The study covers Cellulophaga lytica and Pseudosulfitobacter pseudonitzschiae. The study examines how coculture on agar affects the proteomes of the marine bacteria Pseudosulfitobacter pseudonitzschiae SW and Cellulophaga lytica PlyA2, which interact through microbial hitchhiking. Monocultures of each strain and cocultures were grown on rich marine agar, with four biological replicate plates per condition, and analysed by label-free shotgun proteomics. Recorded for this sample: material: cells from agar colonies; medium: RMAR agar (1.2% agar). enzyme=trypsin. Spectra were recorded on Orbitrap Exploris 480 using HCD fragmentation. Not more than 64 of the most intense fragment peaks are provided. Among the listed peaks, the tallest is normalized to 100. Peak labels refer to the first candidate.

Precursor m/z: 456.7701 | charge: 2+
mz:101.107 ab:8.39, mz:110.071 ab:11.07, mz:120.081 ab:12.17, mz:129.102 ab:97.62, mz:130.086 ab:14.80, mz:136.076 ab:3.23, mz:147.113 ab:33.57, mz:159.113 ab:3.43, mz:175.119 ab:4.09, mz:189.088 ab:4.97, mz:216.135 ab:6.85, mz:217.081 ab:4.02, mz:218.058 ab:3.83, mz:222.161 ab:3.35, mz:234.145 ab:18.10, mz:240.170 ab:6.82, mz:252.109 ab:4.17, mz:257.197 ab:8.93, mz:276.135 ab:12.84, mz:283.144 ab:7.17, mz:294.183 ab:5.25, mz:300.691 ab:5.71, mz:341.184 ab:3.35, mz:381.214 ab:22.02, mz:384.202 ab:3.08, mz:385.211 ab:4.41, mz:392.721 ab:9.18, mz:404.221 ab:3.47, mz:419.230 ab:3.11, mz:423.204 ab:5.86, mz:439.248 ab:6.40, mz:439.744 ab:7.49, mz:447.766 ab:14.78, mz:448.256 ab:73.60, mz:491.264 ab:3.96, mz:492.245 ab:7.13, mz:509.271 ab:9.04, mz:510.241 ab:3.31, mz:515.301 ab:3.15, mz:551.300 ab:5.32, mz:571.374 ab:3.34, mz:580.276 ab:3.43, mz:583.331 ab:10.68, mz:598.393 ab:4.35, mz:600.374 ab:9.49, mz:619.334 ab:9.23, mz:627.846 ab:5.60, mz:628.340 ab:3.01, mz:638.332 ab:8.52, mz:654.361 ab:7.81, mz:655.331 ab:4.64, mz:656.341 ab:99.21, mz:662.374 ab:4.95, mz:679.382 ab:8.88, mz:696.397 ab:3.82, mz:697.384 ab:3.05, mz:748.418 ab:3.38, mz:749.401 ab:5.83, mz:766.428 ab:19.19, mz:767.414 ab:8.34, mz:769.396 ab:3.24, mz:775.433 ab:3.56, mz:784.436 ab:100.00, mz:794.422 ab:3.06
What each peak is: 147.113 y1 +K, 234.145 y2 +S, 381.214 y3 +F, 509.271 y4 +Q, 656.341 y5 +F, 784.436 y6 +K, 392.721 y6++, 257.197 b2 +KK, 766.428 b6, 129.102 y1-H2O, 130.086 y1-NH3, 216.135 y2-H2O, 491.264 y4-H2O, 492.245 y4-NH3, 638.332 y5-H2O, 767.414 y6-NH3, 240.170 b2-NH3, 515.301 b4-NH3, 748.418 b6-H2O, 749.401 b6-NH3, 101.107 a1, 447.766 p-H2O++, 448.256 p-NH3++, 276.135 internal FQ, 423.204 internal FQF, 551.300 internal KFQF, 120.081 imm. F
Proposed sequence: KKFQFSK
Reliability: 99%
Monoisotopic mass: 911.5229 Da
Mass error: +3.0 ppm
Bond coverage: 6 of 6
Protein match: Small ribosomal subunit protein uS9 (rpsI, F0RC29)
Location: 121-127
Taxon: Cellulophaga lytica